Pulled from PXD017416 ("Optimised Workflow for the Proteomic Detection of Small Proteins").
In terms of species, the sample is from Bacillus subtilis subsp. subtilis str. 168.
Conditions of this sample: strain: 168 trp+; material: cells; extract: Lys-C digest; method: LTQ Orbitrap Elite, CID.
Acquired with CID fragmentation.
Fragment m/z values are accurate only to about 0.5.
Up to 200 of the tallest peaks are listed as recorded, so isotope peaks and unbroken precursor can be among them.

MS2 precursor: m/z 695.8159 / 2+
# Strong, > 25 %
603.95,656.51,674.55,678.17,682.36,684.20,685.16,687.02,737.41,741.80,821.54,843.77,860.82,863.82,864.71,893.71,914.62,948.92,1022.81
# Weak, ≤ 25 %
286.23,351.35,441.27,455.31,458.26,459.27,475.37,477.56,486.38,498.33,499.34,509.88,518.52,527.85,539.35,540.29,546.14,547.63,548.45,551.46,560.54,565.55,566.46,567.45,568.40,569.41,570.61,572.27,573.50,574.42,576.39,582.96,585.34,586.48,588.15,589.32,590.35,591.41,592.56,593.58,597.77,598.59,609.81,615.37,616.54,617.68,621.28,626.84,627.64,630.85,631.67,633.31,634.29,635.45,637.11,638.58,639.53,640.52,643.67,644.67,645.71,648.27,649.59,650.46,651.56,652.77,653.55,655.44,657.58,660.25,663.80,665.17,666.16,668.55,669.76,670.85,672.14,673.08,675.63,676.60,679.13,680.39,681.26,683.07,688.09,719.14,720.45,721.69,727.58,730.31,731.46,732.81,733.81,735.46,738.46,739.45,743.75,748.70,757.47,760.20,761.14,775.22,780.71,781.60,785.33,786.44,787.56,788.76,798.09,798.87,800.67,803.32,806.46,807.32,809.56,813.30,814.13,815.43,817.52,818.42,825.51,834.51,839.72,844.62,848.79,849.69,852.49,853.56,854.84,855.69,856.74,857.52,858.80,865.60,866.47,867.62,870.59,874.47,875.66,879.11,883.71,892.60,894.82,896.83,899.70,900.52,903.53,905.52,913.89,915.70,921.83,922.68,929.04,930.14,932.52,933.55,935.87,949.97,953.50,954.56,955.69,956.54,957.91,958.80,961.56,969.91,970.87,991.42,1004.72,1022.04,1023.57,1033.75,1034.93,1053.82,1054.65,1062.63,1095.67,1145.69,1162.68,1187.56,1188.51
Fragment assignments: 351.35 y3, 498.33 y4, 585.34 y5, 656.51 y6, 785.33 y7, 932.52 y8, 1033.75 y9, 1162.68 y10, 459.27 b4, 735.46 b6, 806.46 b7, 1187.56 b10, 441.27 b4-18, 687.02 parent-18^2, 499.34 y4 M+1, 586.48 y5 M+1, 657.58 y6 M+1, 786.44 y7 M+1, 807.32 b7 M+1, 933.55 y8 M+1, 1034.93 y9 M+1, 1188.51 b10 M+1
Peptide matches:
* [Carbamyl]-GQETFEASFFGK [fairly high]
Modified residues: carbamylation on the N-terminus
Formula: C63H87N15O21
Precursor error: -2.0 ppm
Intensity explained: 16%
Organism: Bacillus subtilis